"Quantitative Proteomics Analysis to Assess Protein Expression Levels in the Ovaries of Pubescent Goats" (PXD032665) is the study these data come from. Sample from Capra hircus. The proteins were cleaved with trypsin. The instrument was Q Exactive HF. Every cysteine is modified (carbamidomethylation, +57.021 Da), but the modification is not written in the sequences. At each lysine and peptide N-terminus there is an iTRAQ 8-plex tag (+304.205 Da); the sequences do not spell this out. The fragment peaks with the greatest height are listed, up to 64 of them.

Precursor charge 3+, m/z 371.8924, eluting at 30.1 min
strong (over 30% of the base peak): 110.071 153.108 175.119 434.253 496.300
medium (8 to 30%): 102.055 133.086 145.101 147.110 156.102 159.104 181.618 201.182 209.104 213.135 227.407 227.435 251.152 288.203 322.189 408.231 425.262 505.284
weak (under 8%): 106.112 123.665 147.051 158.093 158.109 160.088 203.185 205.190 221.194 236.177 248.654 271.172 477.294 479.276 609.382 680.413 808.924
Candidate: EALAHLR, probability 99%
Modified residues: only the fixed ones
Elemental formula: C42[13C]7H84N15[15N]O13
Matched intensity: 54%
Backbone bonds with an ion: 6 of 6
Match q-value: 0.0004
Ions assigned:
102.055,imm E
110.071,imm H
158.093,y(1)-NH3
175.119,y(1)
209.104,internal-AH
213.135,y(3)++
248.654,y(4)++
251.152,internal-HL
288.203,y(2)
322.189,internal-LAH
408.231,y(3)-NH3
425.262,y(3)
434.253,b(1)
477.294,a(2)
479.276,y(4)-NH3
496.300,y(4)
609.382,y(5)
680.413,y(6)